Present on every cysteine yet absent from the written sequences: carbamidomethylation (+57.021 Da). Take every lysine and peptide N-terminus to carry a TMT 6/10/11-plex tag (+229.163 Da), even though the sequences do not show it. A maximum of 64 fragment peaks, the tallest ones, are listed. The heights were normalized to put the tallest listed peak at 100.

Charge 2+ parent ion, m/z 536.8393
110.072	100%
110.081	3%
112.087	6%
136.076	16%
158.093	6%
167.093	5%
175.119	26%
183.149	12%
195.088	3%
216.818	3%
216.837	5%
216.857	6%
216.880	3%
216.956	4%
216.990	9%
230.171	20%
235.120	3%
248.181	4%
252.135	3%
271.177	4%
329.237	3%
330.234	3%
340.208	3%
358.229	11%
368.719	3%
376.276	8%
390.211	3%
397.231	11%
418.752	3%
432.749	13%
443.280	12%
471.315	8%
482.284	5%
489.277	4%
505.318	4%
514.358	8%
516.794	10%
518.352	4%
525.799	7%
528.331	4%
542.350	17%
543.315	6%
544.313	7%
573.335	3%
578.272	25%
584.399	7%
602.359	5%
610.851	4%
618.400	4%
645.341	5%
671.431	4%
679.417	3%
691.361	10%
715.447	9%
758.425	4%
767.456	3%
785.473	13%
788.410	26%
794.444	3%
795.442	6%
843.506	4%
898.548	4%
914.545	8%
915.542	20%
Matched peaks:
- 175.12: y1+
- 489.28: y4+
- 602.36: y5+
- 715.45: y6+
- 358.23: b1+
- 471.32: b2+
- 584.40: b3+
- 671.43: b4+
- 785.47: b5+
- 898.55: b6+
- 158.09: y1-NH3+
- 271.18: y2-NH3+
- 767.46: b5-H2O+
- 330.23: a1+
- 528.33: precursor-NH3++
- 112.09: immonium R-NH3
- 230.17: whole tag
Sequence: QLLSNIR, probability 65%; or QLISNIR, probability 35%
Likely interfering peptide: VNVHGGAVSLGHPIGMSGAR (4+), giving y4+ 390.21, b2+ 443.28, b3+ 542.35, y6+ 578.27, y7+ 691.36, y8+ 788.41

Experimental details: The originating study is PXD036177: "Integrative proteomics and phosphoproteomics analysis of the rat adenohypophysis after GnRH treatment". The origin of the sample is Rattus norvegicus. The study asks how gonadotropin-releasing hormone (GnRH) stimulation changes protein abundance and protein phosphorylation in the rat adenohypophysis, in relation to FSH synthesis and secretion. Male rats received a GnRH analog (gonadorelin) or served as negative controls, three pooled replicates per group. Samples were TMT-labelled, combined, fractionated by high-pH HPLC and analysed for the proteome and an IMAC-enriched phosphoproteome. Proteolytic enzyme: trypsin. Acquisition details: instrument Q Exactive HF, fragmentation HCD.